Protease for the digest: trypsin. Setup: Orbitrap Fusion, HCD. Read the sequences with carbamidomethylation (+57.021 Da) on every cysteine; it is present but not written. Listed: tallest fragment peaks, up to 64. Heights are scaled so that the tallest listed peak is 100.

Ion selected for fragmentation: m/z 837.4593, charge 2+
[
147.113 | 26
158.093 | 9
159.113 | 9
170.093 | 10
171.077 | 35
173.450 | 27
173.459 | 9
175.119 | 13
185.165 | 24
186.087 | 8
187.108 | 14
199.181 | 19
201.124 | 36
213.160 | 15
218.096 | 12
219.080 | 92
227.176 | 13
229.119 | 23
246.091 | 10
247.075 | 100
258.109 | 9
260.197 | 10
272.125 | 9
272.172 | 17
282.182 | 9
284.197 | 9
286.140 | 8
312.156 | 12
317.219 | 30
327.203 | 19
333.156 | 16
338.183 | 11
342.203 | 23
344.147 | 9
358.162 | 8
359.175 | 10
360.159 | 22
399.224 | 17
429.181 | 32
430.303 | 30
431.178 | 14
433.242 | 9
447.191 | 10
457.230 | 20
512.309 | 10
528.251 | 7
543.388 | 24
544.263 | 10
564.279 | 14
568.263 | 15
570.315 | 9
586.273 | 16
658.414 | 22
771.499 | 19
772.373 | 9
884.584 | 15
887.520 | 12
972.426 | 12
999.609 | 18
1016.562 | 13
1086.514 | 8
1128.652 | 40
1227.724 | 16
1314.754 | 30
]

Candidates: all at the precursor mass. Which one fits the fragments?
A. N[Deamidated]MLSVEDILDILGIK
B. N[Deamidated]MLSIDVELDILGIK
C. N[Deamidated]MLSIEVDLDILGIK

A fits best. For the b and y ions, the match counts are 15 for A, 13 for B and 12 for C.

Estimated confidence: confident
Assignments: 147.113 (y1), 159.113 (internal SV-CO), 187.108 (internal SV), 199.181 (internal IL-CO), 201.124 (internal LS), 219.080 (a2), 227.176 (internal IL), 229.119 (internal VE), 247.075 (b2), 260.197 (y2), 284.197 (internal ILG), 317.219 (y3), 342.203 (internal DIL), 344.147 (internal VED), 358.162 (internal EDI), 360.159 (b3), 399.224 (internal DILG), 429.181 (b4-H2O), 430.303 (y4), 431.178 (internal SVED), 447.191 (b4), 457.230 (internal VEDI), 528.251 (b5-H2O), 543.388 (y5), 658.414 (y6), 771.499 (y7), 884.584 (y8), 999.609 (y9), 1128.652 (y10), 1227.724 (y11), 1314.754 (y12)